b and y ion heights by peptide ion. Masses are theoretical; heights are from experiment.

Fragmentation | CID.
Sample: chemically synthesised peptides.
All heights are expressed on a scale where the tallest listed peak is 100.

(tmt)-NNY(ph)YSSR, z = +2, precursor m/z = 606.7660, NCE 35
175.119	23	y1
256.627	2	y4++
262.151	48	y2
344.213	43	b1
349.183	21	y3
378.142	11	y5++
435.163	5	y6++
458.256	39	b2
512.246	35	y4
701.286	64	b3
755.276	23	y5
864.349	100	b4
869.319	99	y6
951.381	59	b5
1038.413	71	b6

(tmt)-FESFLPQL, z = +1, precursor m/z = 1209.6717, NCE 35
377.239	1	b1
506.281	8	b2
593.313	13	b3
740.382	53	b4
853.466	100	b5
950.518	2	b6
1078.577	11	b7

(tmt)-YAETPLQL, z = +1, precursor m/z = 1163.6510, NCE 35
393.234	11	b1
464.271	14	b2
470.297	4	y4
571.345	2	y5
593.313	50	b3
694.361	100	b4
771.425	1	y7
791.414	3	b5
904.498	33	b6
1032.556	80	b7

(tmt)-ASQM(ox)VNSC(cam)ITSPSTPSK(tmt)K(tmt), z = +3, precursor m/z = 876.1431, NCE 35
376.276	9	y1
459.313	36	y4++
509.837	9	y5++
516.298	18	b3
601.879	64	y7++
645.395	45	y8++
663.333	18	b4
695.919	27	y9++
752.461	9	y10++
762.402	27	b5
832.476	9	y11++
917.618	73	y4
933.014	18	y13++
963.477	9	b7
1018.666	9	y5
1105.698	9	y6
1123.507	9	b8
1202.751	100	y7
1236.591	27	b9
1289.783	18	y8
1390.831	18	y9
1424.671	9	b11

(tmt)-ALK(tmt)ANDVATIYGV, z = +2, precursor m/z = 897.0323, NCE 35
301.207	3	b1
338.171	1	y3
414.291	3	b2
536.332	49	b6++
552.303	2	y5
585.866	13	b7++
621.385	33	b8++
623.340	4	y6
671.908	95	b9++
690.390	5	y11++
722.408	6	y7
728.450	100	b10++
746.932	4	y12++
771.549	8	b3
809.982	94	b11++
837.435	2	y8
838.493	89	b12++
842.586	8	b4
956.629	2	b5
1071.656	11	b6
1170.725	7	b7
1241.762	7	b8
1342.809	2	b9
1379.773	1	y11
1455.894	3	b10
1618.957	1	b11

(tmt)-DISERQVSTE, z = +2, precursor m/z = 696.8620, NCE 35
249.108	6	y2
336.140	2	y3
345.197	52	b1
415.732	36	b5++
424.709	2	y7++
458.281	22	b2
468.225	5	y8++
479.761	32	b6++
529.296	30	b7++
545.313	27	b3
563.267	12	y5
572.812	41	b8++
623.335	56	b9++
674.356	100	b4
719.368	38	y6
830.457	17	b5
848.411	9	y7
935.443	31	y8
958.516	3	b6
1048.527	55	y9
1057.584	8	b7
1144.616	3	b8
1245.664	2	b9

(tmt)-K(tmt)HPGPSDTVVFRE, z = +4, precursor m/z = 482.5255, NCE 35
148.060	2	y1
226.119	1	y3++
275.653	14	y4++
294.218	2	b1++
304.162	4	y2
325.187	4	y5++
325.876	1	b5+++
354.887	4	b6+++
362.747	51	b2++
375.711	2	y6++
393.229	24	b7+++
411.274	3	b3++
426.912	54	b8+++
433.224	11	y7++
439.784	19	b4++
447.558	3	y12+++
451.230	63	y3
459.935	80	b9+++
476.740	3	y8++
488.311	1	b5++
492.957	12	b10+++
525.267	7	y9++
531.827	5	b6++
541.980	3	b11+++
550.298	100	y4
553.777	2	y10++
587.428	2	b1
589.340	18	b7++
594.014	27	b12+++
602.304	24	y11++
639.864	61	b8++
649.367	18	y5
689.398	59	b9++
738.932	4	b10++
750.414	5	y6
865.441	1	y7

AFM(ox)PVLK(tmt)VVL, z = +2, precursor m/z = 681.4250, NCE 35
366.148	5	b3
498.855	4	y7++
516.809	5	b7++
562.269	5	b5
566.344	43	b8++
572.372	14	y8++
615.878	100	b9++
645.906	2	y9++
687.497	7	y4
800.581	5	y5
996.702	31	y7
1032.611	2	b7
1131.680	1	b8